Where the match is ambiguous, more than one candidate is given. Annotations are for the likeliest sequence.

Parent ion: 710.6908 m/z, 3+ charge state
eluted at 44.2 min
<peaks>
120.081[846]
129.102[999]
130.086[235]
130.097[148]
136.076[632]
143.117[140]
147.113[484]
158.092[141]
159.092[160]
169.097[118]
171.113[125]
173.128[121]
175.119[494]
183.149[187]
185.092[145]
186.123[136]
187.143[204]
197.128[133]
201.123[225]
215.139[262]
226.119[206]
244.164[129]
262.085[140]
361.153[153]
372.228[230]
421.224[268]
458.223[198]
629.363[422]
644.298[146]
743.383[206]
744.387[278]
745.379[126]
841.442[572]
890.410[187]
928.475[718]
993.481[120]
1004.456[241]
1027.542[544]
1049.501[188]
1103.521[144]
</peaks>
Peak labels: 147.113 y1+ +K | 629.363 y6+ | 744.387 y7+ +D | 841.442 y8+ +P | 421.224 y8++ | 928.475 y9+ +S | 1027.542 y10+ +V | 458.223 b4+ | 644.298 b5+ +W | 890.410 b7+ +VM[Oxidation] | 1004.456 b8+ +N | 1103.521 b9+ +V | 129.102 y1-H2O+ | 130.086 y1-NH3+ | 226.119 b2-H2O+ | 185.092 internal SP | 187.143 internal TL-CO | 197.128 internal TL-H2O | 215.139 internal TL | 262.085 internal M[Oxidation]N | 361.153 internal VM[Oxidation]N | 159.092 Imm-W
ID: DKDVWVM[Oxidation]NVVSPDGPNTLK
Conf.: secure, 99%
Alternative assignments: n/a
Calculated mass: 2129.0463 Da
Matched intensity: 61%
Bonds covered: 10 of 18
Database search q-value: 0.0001
Protein match: Probable methyltransferase PMT8 (At1g04430, Q940J9)
Protein's organism: Arabidopsis thaliana
Measured neutral mass: 2129.051 Da
Residues the ladder does not order: D1-V4, V6-M7, G14-L18

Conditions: This one is from Arabidopsis thaliana. The study examines how Rubisco large subunit (RbcL) in Arabidopsis is processed at its N-terminus by chloroplast aminopeptidases (MetAP1C, AMPP2) and the acetyltransferase GNAT7. It asks how disrupting this pathway affects Rubisco assembly, stimulation and stability. This dataset is a quantitative proteome analysis related to AMPP2. Cleavage enzyme: trypsin. Instrument: Orbitrap Exploris 480; fragmentation: HCD.